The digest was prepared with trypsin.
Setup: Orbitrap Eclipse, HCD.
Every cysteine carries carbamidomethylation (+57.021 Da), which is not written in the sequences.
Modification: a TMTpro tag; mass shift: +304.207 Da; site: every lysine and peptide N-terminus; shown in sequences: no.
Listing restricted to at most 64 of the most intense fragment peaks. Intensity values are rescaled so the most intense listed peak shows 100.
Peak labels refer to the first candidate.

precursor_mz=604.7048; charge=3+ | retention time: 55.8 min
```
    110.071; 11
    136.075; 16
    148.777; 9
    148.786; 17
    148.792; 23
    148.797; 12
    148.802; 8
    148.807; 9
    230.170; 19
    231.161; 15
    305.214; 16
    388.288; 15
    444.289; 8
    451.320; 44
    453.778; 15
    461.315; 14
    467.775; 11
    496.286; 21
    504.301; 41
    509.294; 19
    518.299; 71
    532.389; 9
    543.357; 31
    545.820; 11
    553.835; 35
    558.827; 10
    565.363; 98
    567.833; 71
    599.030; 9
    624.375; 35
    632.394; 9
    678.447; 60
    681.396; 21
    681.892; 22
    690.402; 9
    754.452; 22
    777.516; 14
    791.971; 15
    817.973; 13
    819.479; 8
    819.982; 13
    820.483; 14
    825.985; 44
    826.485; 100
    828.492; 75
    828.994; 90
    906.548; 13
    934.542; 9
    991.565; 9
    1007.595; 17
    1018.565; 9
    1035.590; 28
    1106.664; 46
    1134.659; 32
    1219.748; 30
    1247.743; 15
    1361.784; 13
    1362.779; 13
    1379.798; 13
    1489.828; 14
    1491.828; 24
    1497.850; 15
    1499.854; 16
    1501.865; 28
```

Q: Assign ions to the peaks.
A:
  451.320 y1 +K
  565.363 y2 +N
  678.447 y3 +I
  777.516 y4 +V
  461.315 b1 +R
  231.161 b1 2+
  934.542 b6
  467.775 b6 2+
  1035.590 b7 +T
  518.299 b7 2+
  1134.659 b8 +V
  567.833 b8 2+
  1247.743 b9 +I
  624.375 b9 2+
  1361.784 b10 +N
  681.396 b10 2+
  543.357 b2-NH3
  754.452 b5-NH3
  1018.565 b7-NH3
  509.294 b7-H2O 2+
  558.827 b8-H2O 2+
  532.389 a2
  1007.595 a7
  1106.664 a8
  1219.748 a9
  599.030 prec-NH3 3+
  906.548 prec 2+
  136.075 Y immonium
  305.214 intact tag
  681.892 b10 2+ isotope
  1362.779 b10 isotope

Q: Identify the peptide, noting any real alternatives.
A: RVPGGYTVINK, 99%

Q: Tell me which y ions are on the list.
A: y1, y2, y3 and y4.